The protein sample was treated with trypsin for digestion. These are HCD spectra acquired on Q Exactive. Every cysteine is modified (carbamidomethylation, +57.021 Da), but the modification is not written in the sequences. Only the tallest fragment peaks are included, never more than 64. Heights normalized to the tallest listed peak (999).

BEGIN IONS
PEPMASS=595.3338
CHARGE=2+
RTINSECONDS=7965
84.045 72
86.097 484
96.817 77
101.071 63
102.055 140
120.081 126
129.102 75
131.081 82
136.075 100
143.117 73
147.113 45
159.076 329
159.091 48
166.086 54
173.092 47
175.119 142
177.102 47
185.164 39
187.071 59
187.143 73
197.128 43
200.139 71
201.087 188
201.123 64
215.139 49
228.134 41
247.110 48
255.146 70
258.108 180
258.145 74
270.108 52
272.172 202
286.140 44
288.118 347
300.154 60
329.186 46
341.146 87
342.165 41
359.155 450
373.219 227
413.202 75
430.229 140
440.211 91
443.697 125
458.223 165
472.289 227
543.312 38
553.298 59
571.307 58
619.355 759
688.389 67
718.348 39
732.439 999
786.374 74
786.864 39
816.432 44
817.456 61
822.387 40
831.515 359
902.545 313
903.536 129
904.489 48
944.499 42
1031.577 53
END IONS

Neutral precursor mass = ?
First m/z − 1.00728, then × 2: 1188.653 Da.

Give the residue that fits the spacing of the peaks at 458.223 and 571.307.
Here the gap is 113.084, a match for leucine or isoleucine (L/I) with its residue mass of 113.084.

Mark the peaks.
84.05  immonium E-H2O
86.10  immonium L/I
102.06  immonium E
120.08  immonium F
131.08  a2
159.08  b2
173.09  internal EA-CO
175.12  y1
187.07  internal GE
201.09  internal EA
201.12  internal VT
255.15  y2-NH3
258.11  internal GEA
270.11  b3-H2O
272.17  y2
288.12  b3
300.15  internal EAV
341.15  b4-H2O
359.16  b4
373.22  y3
430.23  a5
440.21  b5-H2O
458.22  b5
472.29  y4
543.31  a6
553.30  b6-H2O
571.31  b6
619.36  y5
732.44  y6
831.52  y7
902.55  y8
1031.58  y9

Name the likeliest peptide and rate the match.
1. TGEAVLFVTPR (0.99)

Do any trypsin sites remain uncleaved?
It has none.

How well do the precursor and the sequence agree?
Theory gives m/z 595.3324; the error is then +2.3 ppm.

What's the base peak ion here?
The signal at m/z 732.439 is annotated y6: the last 6 residues (LFVTPR), charge 1+.

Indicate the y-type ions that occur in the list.
y1, y2, y3, y4, y5, y6, y7, y8 and y9.